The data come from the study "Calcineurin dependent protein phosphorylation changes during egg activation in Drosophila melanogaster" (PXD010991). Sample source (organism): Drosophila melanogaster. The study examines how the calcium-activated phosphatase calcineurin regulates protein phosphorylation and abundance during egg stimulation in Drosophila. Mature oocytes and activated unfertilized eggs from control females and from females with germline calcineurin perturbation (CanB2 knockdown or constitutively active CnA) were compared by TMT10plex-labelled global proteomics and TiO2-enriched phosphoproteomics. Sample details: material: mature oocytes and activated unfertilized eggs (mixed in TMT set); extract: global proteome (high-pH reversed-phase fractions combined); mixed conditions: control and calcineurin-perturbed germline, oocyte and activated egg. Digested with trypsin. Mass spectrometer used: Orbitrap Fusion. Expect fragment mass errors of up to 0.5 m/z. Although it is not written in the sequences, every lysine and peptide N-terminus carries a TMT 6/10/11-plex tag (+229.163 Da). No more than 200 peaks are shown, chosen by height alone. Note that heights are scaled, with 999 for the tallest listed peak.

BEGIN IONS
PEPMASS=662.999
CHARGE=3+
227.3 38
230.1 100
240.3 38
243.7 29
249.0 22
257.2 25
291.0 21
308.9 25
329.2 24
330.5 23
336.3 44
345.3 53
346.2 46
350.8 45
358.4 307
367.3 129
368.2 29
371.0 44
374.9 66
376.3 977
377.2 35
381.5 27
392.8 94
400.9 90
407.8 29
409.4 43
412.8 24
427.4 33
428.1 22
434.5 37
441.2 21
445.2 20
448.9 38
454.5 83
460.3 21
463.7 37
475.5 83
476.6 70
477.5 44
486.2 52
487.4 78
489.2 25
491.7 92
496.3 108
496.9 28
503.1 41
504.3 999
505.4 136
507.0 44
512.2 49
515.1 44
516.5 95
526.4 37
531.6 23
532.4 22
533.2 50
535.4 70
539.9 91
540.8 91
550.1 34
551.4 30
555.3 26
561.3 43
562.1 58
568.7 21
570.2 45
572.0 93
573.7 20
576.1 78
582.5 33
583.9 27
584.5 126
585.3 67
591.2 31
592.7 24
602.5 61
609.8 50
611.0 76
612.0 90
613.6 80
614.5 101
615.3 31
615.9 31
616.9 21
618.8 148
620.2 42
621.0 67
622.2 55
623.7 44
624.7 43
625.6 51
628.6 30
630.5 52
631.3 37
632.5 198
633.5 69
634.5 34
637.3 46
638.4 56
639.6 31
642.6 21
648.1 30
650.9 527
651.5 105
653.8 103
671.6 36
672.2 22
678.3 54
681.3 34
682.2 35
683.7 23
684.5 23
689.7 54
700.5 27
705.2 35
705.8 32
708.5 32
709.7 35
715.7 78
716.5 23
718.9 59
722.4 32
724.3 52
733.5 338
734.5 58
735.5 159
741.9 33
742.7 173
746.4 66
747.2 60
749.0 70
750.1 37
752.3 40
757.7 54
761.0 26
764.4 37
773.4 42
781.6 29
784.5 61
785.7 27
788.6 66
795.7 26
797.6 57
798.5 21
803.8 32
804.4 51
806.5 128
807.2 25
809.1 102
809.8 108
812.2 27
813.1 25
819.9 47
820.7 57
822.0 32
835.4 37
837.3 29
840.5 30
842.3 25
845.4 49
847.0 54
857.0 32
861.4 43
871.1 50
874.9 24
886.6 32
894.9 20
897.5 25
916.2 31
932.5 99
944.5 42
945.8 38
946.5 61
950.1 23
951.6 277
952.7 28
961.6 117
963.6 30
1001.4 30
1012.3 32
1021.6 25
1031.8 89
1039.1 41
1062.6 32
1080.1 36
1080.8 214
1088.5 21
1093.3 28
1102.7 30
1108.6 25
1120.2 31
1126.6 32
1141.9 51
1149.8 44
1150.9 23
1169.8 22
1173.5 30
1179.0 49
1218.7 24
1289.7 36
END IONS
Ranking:
  QPS(ph)LSEESSTQQK (90%)
  QPSLS(ph)EESSTQQK (10%)
These differ only in where the modification sits.
Molecular formula: C74[13C]8H138N19[15N]2O33P
Intensity explained: 35%
Backbone bonds with an ion: 9 of 12
Protein: LP18708p (nocte, Q9W2U7)
Location: 999-1011
Organism: Drosophila melanogaster
Interpreted peaks, assuming the first: 376.3 (y(1)) | 504.3 (y(2)) | 632.5 (y(3)) | 733.5 (y(4)) | 367.3 (y(4) 2+) | 454.5 (y(6) 2+) | 358.4 (b(1)) | 735.5 (b(4)) | 951.6 (b(6)) | 584.5 (b(8) 2+) | 742.7 (b(11) 2+) | 614.5 (y(3)-H2O) | 491.7 (b(7)-H3PO4 2+) | 618.8 (b(9)-H2O 2+ or y(9)-NH3 2+) | 806.5 (b(12) 2+ or y(12)-H2O 2+) | 377.2 (y(1) isotope) | 505.4 (y(2) isotope) | 633.5 (y(3) isotope) | 734.5 (y(4) isotope) | 952.7 (b(6) isotope)